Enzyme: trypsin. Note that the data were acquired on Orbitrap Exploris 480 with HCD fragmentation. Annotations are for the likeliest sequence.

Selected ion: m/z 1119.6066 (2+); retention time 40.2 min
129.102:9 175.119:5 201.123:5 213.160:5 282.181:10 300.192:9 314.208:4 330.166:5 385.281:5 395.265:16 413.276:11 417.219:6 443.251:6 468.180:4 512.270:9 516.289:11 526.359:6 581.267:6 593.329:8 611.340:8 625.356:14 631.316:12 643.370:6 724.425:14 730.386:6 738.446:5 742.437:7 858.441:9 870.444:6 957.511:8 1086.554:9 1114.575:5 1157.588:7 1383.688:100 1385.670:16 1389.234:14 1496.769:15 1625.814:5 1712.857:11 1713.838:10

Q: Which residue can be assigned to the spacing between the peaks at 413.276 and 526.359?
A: The residue matching the gap of 113.083 is leucine or isoleucine (L/I), residue mass 113.084.

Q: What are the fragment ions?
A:
ion	m/z
y1	175.119
y3	417.219
y4	516.289
y5	631.316
y6	730.386
y7	858.441
y8	957.511
y9	1086.554
y10	1157.588
y12	1383.688
y13	1496.769
y14	1625.814
y15	1712.857
b2	213.160
b3	300.192
b4	413.276
b5	526.359
b7	742.437
b3-18	282.181
b4-18	395.265
b7-18	724.425
a4	385.281
internal SI	201.123
internal SII	314.208
internal ISE	330.166
internal IISE	443.251

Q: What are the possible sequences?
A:
* LVSIISELPEAEVQVDVNQR 0.99

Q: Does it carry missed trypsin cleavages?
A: Missed cleavages: none.

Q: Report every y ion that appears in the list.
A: y1, y3, y4, y5, y6, y7, y8, y9, y10, y12, y13, y14 and y15.

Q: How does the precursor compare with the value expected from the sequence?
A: The error is +3.7 ppm, given a calculated m/z of 1119.6024.

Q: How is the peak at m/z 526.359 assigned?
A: The ion b5 accounts for m/z 526.359: the first 5 residues (LVSII), charge 1+.